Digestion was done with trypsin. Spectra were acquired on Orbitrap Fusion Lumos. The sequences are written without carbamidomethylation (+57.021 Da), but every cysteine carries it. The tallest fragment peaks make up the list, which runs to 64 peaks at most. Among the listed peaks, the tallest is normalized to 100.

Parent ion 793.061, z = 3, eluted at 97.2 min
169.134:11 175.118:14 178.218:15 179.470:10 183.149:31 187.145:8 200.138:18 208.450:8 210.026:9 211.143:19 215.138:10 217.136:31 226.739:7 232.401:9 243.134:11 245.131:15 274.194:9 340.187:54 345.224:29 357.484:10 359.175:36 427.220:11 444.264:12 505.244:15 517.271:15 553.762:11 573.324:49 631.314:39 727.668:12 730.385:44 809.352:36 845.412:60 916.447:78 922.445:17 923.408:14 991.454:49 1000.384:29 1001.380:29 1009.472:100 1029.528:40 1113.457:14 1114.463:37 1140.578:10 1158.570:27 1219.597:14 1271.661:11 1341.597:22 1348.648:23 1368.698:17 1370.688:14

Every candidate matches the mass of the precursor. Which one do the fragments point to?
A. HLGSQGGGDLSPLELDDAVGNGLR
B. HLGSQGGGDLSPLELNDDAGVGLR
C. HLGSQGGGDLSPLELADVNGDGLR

Result: C, HLGSQGGGDLSPLELADVNGDGLR. Tally of matched b and y ions: 14 for A, 14 for B and 18 for C.

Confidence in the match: very strong
Peak labels: y1 (175.118) | PL-CO internal (183.149) | PL internal (211.143) | LE-CO internal (215.138) | LE internal (243.134) | PLE internal (340.187) | y3 (345.224) | SPLE internal (427.220) | b11++ (505.244) | y5 (517.271) | b12++ (553.762) | y6 (631.314) | y7 (730.385) | b9 (809.352) | y8 (845.412) | y9 (916.447) | b10 (922.445) | b11-H2O (991.454) | b11 (1009.472) | y10 (1029.528) | y11-H2O (1140.578) | y11 (1158.570) | b13 (1219.597) | y12 (1271.661) | b14 (1348.648) | y13 (1368.698)